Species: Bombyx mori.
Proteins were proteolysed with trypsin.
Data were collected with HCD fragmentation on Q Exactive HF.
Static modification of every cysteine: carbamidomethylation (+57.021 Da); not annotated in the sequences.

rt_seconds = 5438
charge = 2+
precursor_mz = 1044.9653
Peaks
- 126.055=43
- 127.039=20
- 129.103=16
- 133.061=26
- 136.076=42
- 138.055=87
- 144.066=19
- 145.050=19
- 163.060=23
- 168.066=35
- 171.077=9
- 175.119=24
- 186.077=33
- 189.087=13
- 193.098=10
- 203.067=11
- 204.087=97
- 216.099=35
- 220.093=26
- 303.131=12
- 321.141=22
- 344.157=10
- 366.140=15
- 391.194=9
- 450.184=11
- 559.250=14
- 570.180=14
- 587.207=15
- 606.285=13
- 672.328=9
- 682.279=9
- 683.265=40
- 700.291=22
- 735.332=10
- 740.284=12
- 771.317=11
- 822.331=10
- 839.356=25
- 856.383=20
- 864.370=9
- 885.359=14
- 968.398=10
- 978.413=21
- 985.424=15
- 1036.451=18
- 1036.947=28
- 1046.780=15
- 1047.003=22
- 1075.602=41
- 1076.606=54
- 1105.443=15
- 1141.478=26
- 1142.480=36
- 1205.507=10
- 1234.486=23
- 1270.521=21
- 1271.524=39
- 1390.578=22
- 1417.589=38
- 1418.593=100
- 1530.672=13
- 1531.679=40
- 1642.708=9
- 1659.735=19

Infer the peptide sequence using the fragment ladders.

The precursor, m/z 1044.9653 with charge state 2+, has neutral mass 2087.916 Da.

The y ions, taken from the C-terminus, build up from water plus a proton (19.018):
y1 175.119: +156.101 = R
y3 391.194: +216.075 = a gap that may be D + T, or E + S (this step gives no order)
y5 606.285: +215.091 = a gap that may be N + T, or Q + S (this step gives no order)
y6 735.332: +129.047 = E
y7 864.370: +129.038 = E
y8 978.413: +114.043 = N
y9 1141.478: +163.065 = Y
y10 1270.521: +129.043 = E
y11 1417.589: +147.068 = F
y12 1530.672: +113.083 = L/I
The whole peptide (MH+) lies 558.25 above the last y ion, matching a stretch that the mass alone does not identify

The b ladder begins at 1.007 (a proton) and is read from the N-terminus:
b2 216.099: +215.092 = a gap that may be N + T, or Q + S (this step gives no order)
b3 303.131: +87.032 = S
b5 559.250: +256.119 = maybe Q + Q
b6 672.328: +113.078 = L/I

What the steps support is [gap 215.092]S[gap 256.119]LFEYNEE[gap 215.091][gap 216.075]R; they leave the rest open. Leu and Ile weigh the same, so both are written L.

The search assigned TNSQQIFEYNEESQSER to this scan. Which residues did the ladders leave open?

215.092 Da is TN, whose residues add up to 215.091.
256.119 Da is QQ, whose residues add up to 256.117.
215.091 Da is SQ, whose residues add up to 215.091.
216.075 Da is SE, whose residues add up to 216.075.
Total: 2087.903 Da calculated, 2087.916 Da from the precursor.

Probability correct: 0.99
Annotated peaks: [(175.119, "y1"), (391.194, "y3"), (606.285, "y5"), (735.332, "y6"), (864.370, "y7"), (978.413, "y8"), (1141.478, "y9"), (1270.521, "y10"), (1417.589, "y11"), (1530.672, "y12"), (216.099, "b2"), (303.131, "b3"), (559.250, "b5"), (672.328, "b6"), (700.291, "y11-H2O^2+"), (985.424, "y16-H2O^2+"), (1036.451, "prec-NH3^2+"), (344.157, "internal SQQ"), (136.076, "imm Y"), (1036.947, "prec-NH3^2+ M+1"), (1142.480, "y9 M+1")]